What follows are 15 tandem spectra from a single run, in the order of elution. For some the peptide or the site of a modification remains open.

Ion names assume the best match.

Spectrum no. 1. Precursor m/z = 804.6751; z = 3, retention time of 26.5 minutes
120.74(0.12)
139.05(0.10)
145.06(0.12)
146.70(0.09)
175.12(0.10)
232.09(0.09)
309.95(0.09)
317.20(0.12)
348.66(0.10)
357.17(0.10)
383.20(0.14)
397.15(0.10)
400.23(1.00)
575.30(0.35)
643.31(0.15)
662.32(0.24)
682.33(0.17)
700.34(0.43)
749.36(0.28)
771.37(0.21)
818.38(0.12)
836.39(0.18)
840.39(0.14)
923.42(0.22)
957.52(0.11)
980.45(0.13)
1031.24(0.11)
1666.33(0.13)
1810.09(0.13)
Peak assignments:
175.12  y1
400.23  y4
317.20  b1
575.30  b4
662.32  b5
749.36  b6
836.39  b7
923.42  b8
980.45  b9
383.20  y4-NH3
643.31  y7-H3PO4
700.34  y8-H3PO4
771.37  y9-H3PO4
818.38  b7-H2O
145.06  int SG
232.09  int SSG
Call: [TMT6plex]-SSGNSSSSGSGSGSTSAGSSS[Phospho]PGAR
Confidence in the match: 0.75
Other possibilities: [TMT6plex]-SSGNSSSSGSGSGSTSAGS[Phospho]SSPGAR, 0.10; [TMT6plex]-SSGNSSSSGSGSGSTSAGSS[Phospho]SPGAR, 0.10
Protein: Aspartyl/asparaginyl beta-hydroxylase (ASPH, Q12797)

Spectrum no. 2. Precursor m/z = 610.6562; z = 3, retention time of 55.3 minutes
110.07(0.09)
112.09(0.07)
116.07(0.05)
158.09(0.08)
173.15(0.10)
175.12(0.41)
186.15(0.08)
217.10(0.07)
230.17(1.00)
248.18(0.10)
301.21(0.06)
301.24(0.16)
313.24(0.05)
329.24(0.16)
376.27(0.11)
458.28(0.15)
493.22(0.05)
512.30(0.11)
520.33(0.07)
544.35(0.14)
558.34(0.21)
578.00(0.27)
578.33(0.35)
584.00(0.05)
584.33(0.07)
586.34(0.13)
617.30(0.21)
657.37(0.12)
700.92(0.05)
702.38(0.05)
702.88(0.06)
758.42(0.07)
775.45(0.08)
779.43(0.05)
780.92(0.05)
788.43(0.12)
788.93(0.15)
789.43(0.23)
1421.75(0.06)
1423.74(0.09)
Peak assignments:
175.12  y1
329.24  b1
458.28  b2
586.34  b3
657.37  b4
758.42  b5
558.34  b6++
158.09  y1-NH3
617.30  y5-H3PO4
702.38  y10-H3PO4++
301.24  a1
578.00  parent-H3PO4+++
112.09  R-NH3 immonium
230.17  whole tag
578.33  parent-H3PO4+++ 13C
702.88  y10-H3PO4++ 13C
Call: [TMT6plex]-VEQATK[TMT6plex]PS[Phospho]FER
Confidence in the match: 0.99
Mods: a TMT 6/10/11-plex tag on the N-terminus, a TMT 6/10/11-plex tag on K6 and phosphorylation on S8 | Chemical formula: C72[13C]8H131N18[15N]2O26P | Protein: RNA binding motif protein, X-linked-like-1 (RBMXL1, Q96E39)

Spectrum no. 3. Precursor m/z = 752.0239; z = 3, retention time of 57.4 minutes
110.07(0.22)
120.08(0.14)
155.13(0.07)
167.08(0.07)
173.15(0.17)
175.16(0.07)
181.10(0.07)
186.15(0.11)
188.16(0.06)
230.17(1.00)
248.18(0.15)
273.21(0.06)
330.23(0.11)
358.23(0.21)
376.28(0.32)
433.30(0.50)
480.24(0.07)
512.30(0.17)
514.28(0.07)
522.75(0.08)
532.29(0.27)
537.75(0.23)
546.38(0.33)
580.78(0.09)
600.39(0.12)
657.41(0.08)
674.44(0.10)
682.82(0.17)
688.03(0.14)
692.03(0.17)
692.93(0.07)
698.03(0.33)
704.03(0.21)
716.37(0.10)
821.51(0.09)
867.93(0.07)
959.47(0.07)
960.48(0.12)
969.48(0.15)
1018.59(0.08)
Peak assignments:
376.28  y1
433.30  y2
546.38  y3
674.44  y4
821.51  y5
358.23  b1
532.29  b3
657.41  y4-NH3
1018.59  y7-CH4SO
514.28  b3-H2O
959.47  b7-H3PO4
480.24  b7-H3PO4++
537.75  b8-H3PO4++
330.23  a1
120.08  F immonium
230.17  whole tag
Call: [TMT6plex]-QSSSS[Phospho]RDDNM[Oxidation]FQIGK[TMT6plex]
Confidence in the match: 0.45
Other possibilities: [TMT6plex]-QSSS[Phospho]SRDDNM[Oxidation]FQIGK[TMT6plex], 0.40; [TMT6plex]-QSS[Phospho]SSRDDNM[Oxidation]FQIGK[TMT6plex], 0.05; [TMT6plex]-QS[Phospho]SSSRDDNM[Oxidation]FQIGK[TMT6plex], 0.05
Protein: Activated RNA polymerase II transcriptional coactivator p15 (SUB1, P53999)

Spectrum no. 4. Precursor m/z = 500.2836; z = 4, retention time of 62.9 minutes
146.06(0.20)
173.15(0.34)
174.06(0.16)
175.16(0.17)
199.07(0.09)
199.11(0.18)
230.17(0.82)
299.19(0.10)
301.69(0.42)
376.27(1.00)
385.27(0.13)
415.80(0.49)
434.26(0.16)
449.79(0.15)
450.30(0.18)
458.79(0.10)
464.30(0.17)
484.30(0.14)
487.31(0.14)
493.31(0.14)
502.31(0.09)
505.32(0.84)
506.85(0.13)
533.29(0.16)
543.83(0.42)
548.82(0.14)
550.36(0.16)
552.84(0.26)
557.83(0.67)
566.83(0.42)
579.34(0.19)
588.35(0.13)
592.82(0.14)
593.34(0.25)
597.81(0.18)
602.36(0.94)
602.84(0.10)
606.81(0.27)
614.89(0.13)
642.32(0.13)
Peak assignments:
376.27  y1
505.32  y2
301.69  y3++
434.26  b3++
487.31  y2-H2O
385.27  b3-H3PO4++
449.79  b4-H3PO4++
493.31  b5-H3PO4++
533.29  b5-H2O++
557.83  b6-H3PO4++
597.81  b6-H2O++
230.17  whole tag
Call: [TMT6plex]-S[Phospho]LK[TMT6plex]ESEALPEK[TMT6plex]
Confidence in the match: 0.98
Mods: a TMT 6/10/11-plex tag on the N-terminus, phosphorylation on S1, a TMT 6/10/11-plex tag on K3 and a TMT 6/10/11-plex tag on K11 | Chemical formula: C77[13C]12H152N16[15N]3O29P | Protein: Caveolae-associated protein 1 (CAVIN1, Q6NZI2)

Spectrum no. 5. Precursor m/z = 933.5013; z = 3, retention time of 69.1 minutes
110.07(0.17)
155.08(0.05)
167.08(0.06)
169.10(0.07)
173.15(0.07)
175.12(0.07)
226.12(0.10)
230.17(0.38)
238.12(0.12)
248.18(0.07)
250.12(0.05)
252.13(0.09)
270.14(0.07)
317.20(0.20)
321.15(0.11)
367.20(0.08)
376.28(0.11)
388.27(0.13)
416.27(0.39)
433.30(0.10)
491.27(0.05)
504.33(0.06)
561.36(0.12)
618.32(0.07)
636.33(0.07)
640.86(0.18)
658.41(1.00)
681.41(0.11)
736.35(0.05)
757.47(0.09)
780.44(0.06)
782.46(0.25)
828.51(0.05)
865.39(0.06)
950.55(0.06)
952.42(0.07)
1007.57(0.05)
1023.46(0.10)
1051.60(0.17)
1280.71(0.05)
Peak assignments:
376.28  y1
433.30  y2
504.33  y3
561.36  y4
658.41  y5
757.47  y6
828.51  y7
317.20  b1
416.27  b2
681.41  b5
782.46  b6
950.55  b8
1051.60  b9
388.27  a2
155.08  int PG
169.10  int PA
226.12  int PGA
252.13  int PAT-H2O
270.14  int PAT
367.20  int PPAT
230.17  whole tag
Call: [TMT6plex]-SVPPATPATPTS[Phospho]PATVDAAVPGAGK[TMT6plex]
Confidence in the match: 0.65
Other possibilities: [TMT6plex]-SVPPATPATPTSPAT[Phospho]VDAAVPGAGK[TMT6plex], 0.10; [TMT6plex]-SVPPATPATPT[Phospho]SPATVDAAVPGAGK[TMT6plex], 0.10
Protein: Phostensin (PPP1R18, Q6NYC8)

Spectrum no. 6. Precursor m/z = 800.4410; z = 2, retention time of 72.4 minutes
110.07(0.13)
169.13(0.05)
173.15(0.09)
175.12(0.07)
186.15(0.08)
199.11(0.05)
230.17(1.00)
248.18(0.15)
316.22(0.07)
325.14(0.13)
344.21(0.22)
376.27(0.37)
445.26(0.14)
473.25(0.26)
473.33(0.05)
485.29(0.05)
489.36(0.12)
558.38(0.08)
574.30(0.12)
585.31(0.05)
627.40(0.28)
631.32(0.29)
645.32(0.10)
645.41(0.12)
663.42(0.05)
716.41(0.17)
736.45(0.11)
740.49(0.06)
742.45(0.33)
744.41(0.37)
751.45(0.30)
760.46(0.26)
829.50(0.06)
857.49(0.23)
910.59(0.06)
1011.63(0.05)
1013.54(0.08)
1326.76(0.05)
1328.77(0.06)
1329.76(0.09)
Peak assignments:
376.27  y1
489.36  y2
344.21  b1
473.25  b2
574.30  b3
631.32  b4
744.41  b5
857.49  b6
558.38  y3-H3PO4
645.41  y4-H3PO4
1013.54  b8-H3PO4
316.22  a1
445.26  a2
716.41  a5
829.50  a6
751.45  parent-H3PO4++
230.17  whole tag
Call: [TMT6plex]-NETGLLSS[Phospho]IK[TMT6plex]
Confidence in the match: 0.90
Other possibilities: [TMT6plex]-NETGLLS[Phospho]SIK[TMT6plex], 0.05
Mods: a TMT 6/10/11-plex tag on the N-terminus, phosphorylation on S8 and a TMT 6/10/11-plex tag on K10 | Chemical formula: C61[13C]8H121N14[15N]2O24P | Protein: CTD small phosphatase-like protein 2 (CTDSPL2, Q05D32)

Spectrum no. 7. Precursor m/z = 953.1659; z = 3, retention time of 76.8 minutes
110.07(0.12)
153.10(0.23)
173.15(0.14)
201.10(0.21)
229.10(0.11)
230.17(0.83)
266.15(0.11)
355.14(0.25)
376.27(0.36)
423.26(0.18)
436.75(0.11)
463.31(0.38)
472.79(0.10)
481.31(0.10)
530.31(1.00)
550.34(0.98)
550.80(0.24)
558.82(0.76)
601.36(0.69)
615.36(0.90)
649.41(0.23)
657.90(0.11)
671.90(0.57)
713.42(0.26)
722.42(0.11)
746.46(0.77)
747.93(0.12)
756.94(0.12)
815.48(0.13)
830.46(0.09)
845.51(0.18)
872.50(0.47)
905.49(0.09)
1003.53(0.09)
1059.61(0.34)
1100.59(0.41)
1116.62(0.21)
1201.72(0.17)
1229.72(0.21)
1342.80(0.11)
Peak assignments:
376.27  y1
463.31  y2
550.34  y3
649.41  y4
746.46  y5
845.51  b3
423.26  b3++
472.79  b4++
1059.61  b5
530.31  b5++
1116.62  b6
558.82  b6++
1229.72  b7
615.36  b7++
1342.80  b8
671.90  b8++
722.42  b9++
830.46  b11++
815.48  y6-H3PO4
872.50  y7-H3PO4
436.75  y7-H3PO4++
1003.53  y8-H3PO4
1100.59  y9-H3PO4
550.80  y9-H3PO4++
713.42  b9-H2O++
756.94  b10-H2O++
1201.72  a7
201.10  int PM-CO
229.10  int PM
230.17  whole tag
Call: [TMT6plex]-EK[TMT6plex]EVDGLLTSEPMGS[Phospho]PVSSK[TMT6plex]
Confidence in the match: 0.99
Mods: a TMT 6/10/11-plex tag on the N-terminus, a TMT 6/10/11-plex tag on K2, phosphorylation on S15 and a TMT 6/10/11-plex tag on K20 | Chemical formula: C112[13C]12H209N25[15N]3O43PS | Protein: Ataxin-2-like protein (ATXN2L, Q8WWM7)

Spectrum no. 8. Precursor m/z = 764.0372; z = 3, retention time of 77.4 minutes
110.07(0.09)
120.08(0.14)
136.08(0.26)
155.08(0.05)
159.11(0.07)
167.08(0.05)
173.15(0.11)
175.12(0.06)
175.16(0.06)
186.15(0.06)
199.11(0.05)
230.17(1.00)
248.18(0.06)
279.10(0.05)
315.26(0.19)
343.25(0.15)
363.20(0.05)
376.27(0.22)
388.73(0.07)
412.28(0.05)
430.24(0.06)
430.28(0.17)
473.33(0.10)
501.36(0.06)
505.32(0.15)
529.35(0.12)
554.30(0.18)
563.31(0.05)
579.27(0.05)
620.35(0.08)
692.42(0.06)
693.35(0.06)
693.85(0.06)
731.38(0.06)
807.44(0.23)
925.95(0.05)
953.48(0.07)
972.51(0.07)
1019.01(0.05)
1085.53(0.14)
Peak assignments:
376.27  y1
505.32  y2
620.35  y3
388.73  y4++
343.25  b1
430.28  b2
529.35  b3
692.42  b4
807.44  b5
1085.53  b7
430.24  y5-H3PO4++
554.30  y7-H3PO4++
693.35  y9-H3PO4++
412.28  b2-H2O
315.26  a1
501.36  a3
731.38  parent-H3PO4+++
279.10  int YD
120.08  F immonium
136.08  Y immonium
230.17  whole tag
693.85  y9-H3PO4++ 13C
Call: [TMT6plex]-ISVYDYDTFT[Phospho]RDEK[TMT6plex]
Confidence in the match: 0.75
Other possibilities: [TMT6plex]-ISVYDYDT[Phospho]FTRDEK[TMT6plex], 0.20
Protein: Myoferlin (MYOF, Q9NZM1)

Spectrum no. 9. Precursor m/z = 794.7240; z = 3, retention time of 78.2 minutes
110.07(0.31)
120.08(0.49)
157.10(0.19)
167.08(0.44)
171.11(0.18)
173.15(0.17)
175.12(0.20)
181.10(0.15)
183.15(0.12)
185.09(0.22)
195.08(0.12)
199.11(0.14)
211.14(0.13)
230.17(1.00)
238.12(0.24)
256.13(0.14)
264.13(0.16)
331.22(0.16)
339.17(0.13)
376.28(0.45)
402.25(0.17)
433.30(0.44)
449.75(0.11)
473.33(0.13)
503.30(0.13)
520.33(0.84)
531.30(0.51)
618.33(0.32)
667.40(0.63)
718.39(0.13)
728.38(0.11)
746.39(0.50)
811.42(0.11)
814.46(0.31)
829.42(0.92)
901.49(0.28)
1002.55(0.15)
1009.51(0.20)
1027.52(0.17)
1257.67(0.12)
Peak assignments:
376.28  y1
433.30  y2
520.33  y3
667.40  y4
814.46  y5
901.49  y6
1002.55  y7
1257.67  y10
331.22  b1
402.25  b2
531.30  b3
618.33  b4
746.39  b5
728.38  b5-H2O
829.42  b6-H2O
1027.52  b8-H3PO4
503.30  a3
718.39  a5
157.10  int PS-CO
167.08  int PS-H2O
171.11  int TP-CO
181.10  int TP-H2O
185.09  int PS
199.11  int TP
238.12  int PSA-H2O
256.13  int PSA
120.08  F immonium
230.17  whole tag
Call: [TMT6plex]-TAESQTPT[Phospho]PSATSFFSGK[TMT6plex]
Confidence in the match: 0.60
Other possibilities: [TMT6plex]-TAESQT[Phospho]PTPSATSFFSGK[TMT6plex], 0.35
Protein: Double-stranded RNA-specific adenosine deaminase (ADAR, P55265)

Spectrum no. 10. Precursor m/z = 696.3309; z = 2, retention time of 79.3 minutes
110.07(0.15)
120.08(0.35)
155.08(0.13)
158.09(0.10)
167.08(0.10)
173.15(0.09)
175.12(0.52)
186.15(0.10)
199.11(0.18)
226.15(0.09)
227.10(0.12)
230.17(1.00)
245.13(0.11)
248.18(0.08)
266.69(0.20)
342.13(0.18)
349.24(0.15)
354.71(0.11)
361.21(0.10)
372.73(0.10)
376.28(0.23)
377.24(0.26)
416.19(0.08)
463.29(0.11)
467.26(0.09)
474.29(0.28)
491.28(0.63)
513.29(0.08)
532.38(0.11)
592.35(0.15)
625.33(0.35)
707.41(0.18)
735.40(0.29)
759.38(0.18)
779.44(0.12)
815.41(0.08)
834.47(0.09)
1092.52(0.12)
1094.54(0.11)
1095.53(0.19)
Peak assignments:
175.12  y1
377.24  b1
491.28  b2
735.40  b4
834.47  b5
158.09  y1-NH3
349.24  a1
463.29  a2
707.41  a4
120.08  F immonium
230.17  whole tag
Call: [TMT6plex]-FNPFVTS[Phospho]DR
Confidence in the match: 0.60
Other possibilities: [TMT6plex]-FNPFVT[Phospho]SDR, 0.40

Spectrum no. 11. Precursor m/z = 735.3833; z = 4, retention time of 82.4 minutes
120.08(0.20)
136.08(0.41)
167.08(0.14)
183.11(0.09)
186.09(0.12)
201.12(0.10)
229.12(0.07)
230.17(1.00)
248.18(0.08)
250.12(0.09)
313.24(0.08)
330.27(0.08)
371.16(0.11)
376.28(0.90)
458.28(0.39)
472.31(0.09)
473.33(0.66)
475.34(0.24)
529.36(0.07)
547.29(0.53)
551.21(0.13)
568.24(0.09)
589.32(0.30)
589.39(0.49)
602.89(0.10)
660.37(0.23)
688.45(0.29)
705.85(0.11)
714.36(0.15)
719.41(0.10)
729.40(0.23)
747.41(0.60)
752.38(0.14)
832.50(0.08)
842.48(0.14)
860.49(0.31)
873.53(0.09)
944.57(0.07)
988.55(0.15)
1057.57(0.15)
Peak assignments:
376.28  y1
475.34  y2
589.39  y3
688.45  y4
873.53  y6
944.57  y7
547.29  b3
660.37  b4
747.41  b5
860.49  b6
988.55  b7
729.40  b5-H2O
842.48  b6-H2O
1057.57  b8-H3PO4
719.41  a5
832.50  a6
183.11  int LS-H2O
186.09  int GQ
201.12  int LS
229.12  int DL
371.16  int PSAD
230.17  whole tag
Call: [TMT6plex]-TTDLSIQS[Phospho]PSADLEVQAGQVNVK[TMT6plex]
Confidence in the match: 0.90
Other possibilities: [TMT6plex]-TTDLSIQSPS[Phospho]ADLEVQAGQVNVK[TMT6plex], 0.05
Mods: a TMT 6/10/11-plex tag on the N-terminus, phosphorylation on S8 and a TMT 6/10/11-plex tag on K23 | Chemical formula: C117[13C]8H211N30[15N]2O46P | Protein: Protein AHNAK2 (AHNAK2, Q8IVF2)

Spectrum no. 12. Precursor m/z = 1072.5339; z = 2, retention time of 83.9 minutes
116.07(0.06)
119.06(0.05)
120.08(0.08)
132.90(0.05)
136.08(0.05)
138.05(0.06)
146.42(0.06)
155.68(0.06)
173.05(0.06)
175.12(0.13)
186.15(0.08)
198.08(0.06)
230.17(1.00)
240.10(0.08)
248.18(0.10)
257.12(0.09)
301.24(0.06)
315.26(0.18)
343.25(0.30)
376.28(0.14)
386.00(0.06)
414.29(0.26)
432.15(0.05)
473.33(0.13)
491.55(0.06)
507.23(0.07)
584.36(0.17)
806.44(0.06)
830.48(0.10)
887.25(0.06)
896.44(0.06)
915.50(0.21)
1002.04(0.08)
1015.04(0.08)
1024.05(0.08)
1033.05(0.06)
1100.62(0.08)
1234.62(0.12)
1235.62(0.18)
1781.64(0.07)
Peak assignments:
175.12  y1
915.50  y8
1234.62  y11
343.25  b1
414.29  b2
584.36  b4-H3PO4
315.26  a1
120.08  F immonium
230.17  whole tag
1235.62  y11 13C
Call: [TMT6plex]-IATS[Phospho]LDGFDVASVQQQR
Confidence in the match: 0.70
Other possibilities: [TMT6plex]-IAT[Phospho]SLDGFDVASVQQQR, 0.20
Protein: Perilipin-3 (PLIN3, O60664)

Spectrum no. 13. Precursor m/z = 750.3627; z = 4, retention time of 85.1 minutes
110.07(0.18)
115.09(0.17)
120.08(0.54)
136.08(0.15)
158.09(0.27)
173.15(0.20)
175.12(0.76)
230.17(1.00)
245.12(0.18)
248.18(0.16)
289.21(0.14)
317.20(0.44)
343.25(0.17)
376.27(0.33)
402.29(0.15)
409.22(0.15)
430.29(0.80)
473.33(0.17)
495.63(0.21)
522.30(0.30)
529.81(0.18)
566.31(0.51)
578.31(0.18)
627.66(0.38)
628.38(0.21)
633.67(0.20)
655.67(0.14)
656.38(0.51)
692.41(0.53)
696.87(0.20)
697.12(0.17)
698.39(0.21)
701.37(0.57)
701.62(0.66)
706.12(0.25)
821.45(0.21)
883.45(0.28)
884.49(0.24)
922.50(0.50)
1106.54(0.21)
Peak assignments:
175.12  y1
409.22  y3
522.30  y4
692.41  y6
821.45  y7
922.50  y8
317.20  b1
430.29  b2
656.38  b4
884.49  b6
578.31  b8++
158.09  y1-NH3
245.12  y2-NH3
1106.54  y10-H3PO4
289.21  a1
402.29  a2
628.38  a4
120.08  F immonium
230.17  whole tag
Call: [TMT6plex]-SLPELDRDK[TMT6plex]S[Phospho]DS[Phospho]DTEGLLFSR
Confidence in the match: 0.98
Mods: a TMT 6/10/11-plex tag on the N-terminus, a TMT 6/10/11-plex tag on K9, phosphorylation on S10 and phosphorylation on S12 | Chemical formula: C116[13C]8H204N30[15N]2O49P2 | Protein: Band 4.1-like protein 1 (EPB41L1, Q9H4G0)

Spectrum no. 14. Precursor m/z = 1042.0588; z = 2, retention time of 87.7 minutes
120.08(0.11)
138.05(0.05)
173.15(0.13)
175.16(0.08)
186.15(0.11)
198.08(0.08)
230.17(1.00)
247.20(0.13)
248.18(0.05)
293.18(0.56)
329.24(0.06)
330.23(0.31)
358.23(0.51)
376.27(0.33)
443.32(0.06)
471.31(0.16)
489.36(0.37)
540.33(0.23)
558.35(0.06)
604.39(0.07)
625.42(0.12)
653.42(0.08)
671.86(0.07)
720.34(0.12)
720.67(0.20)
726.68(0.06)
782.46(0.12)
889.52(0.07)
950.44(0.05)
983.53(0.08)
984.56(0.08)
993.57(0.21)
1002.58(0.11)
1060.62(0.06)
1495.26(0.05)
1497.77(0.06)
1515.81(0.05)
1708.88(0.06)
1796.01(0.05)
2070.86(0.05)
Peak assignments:
376.27  y1
489.36  y2
604.39  y3
889.52  y6
358.23  b1
471.31  b2
540.33  b3-H3PO4
653.42  b4-H3PO4
782.46  b5-H3PO4
983.53  b8-H3PO4
330.23  a1
443.32  a2
230.17  whole tag
Call: [TMT6plex]-QLS[Phospho]LEGSGLGVEDLK[TMT6plex]
Confidence in the match: 0.90
Other possibilities: [TMT6plex]-QLSLEGS[Phospho]GLGVEDLK[TMT6plex], 0.05
Mods: a TMT 6/10/11-plex tag on the N-terminus, phosphorylation on S3 and a TMT 6/10/11-plex tag on K15 | Chemical formula: C82[13C]8H154N19[15N]2O32P | Protein: Synergin gamma (SYNRG, Q9UMZ2)

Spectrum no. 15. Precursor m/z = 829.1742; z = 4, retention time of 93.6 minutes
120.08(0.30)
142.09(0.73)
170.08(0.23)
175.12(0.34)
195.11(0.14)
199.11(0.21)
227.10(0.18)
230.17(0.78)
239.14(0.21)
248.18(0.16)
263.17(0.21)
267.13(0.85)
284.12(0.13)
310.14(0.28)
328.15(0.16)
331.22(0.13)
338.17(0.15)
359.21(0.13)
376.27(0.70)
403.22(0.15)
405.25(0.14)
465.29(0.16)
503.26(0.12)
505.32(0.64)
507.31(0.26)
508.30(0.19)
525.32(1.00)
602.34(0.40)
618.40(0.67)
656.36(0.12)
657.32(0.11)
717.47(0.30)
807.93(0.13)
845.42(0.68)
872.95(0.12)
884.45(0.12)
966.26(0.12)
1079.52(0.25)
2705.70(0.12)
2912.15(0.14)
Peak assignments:
376.27  y1
505.32  y2
618.40  y3
717.47  y4
359.21  b1
503.26  b3
602.34  b4
845.42  b7
807.93  b11++
1079.52  b16-H3PO4++
331.22  a1
230.17  whole tag
Call: [TMT6plex]-ESGVAGDPWK[TMT6plex]EET[Phospho]DTDLEVVLEK[TMT6plex]
Confidence in the match: 0.50
Other possibilities: [TMT6plex]-ESGVAGDPWK[TMT6plex]EETDT[Phospho]DLEVVLEK[TMT6plex], 0.40
Protein: Lysine-rich nucleolar protein 1 (KNOP1, Q1ED39)

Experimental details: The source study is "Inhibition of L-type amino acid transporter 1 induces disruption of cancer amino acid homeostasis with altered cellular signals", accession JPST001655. Sample origin: Homo sapiens. Tryptic phosphopeptides enriched by Fe(III)-IMAC, TMT 10-plex labeled, mixed, high pH C18 fractionated; nano LC-MS/MS on Q Exactive, MS2-based TMT quantitation. Recorded for this sample: material: biliary tract cancer cells; strain: KKU-100; time: 15 min; extract: Fe(III)-IMAC phosphopeptide enrichment. Digestion was done with trypsin. MS/MS acquired on Q Exactive.